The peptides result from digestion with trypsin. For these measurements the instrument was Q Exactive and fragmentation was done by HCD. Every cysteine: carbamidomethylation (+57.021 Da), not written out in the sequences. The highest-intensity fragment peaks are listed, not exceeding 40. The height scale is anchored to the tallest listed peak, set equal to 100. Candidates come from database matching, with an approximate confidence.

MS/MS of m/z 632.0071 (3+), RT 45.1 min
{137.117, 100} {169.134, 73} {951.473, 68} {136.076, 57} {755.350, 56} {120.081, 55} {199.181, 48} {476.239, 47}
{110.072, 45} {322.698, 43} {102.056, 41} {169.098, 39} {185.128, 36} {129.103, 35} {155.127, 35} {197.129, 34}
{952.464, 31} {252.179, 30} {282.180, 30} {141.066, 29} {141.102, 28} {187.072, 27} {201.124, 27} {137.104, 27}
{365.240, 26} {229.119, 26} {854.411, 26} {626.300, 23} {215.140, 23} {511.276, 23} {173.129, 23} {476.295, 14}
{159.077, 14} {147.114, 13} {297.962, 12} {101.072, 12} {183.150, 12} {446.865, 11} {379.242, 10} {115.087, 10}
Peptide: ADPAIK(+8)EPLPVEDVCPK(+8) (secure)
PTMs: a heavy SILAC label on K6 and a heavy SILAC label on K17 | Mass error: +5.6 ppm | Backbone bonds with an ion: 8 of 16 | From protein: A-kinase anchor protein 1, mitochondrial (AKAP1, Q92667) | Order not shown by the fragments: A1-D2, P3-L9, V14-C15
Ions assigned: [(102.056, "E immonium"), (137.117, "y1-H2O"), (155.127, "y1"), (159.077, "a2"), (187.072, "b2"), (252.179, "y2"), (282.180, "internal-PAI"), (379.242, "internal-IK(+8)E"), (476.239, "y8++"), (476.295, "internal-IK(+8)EP"), (511.276, "y4"), (626.300, "y5"), (755.350, "y6"), (854.411, "y7"), (951.473, "y8")]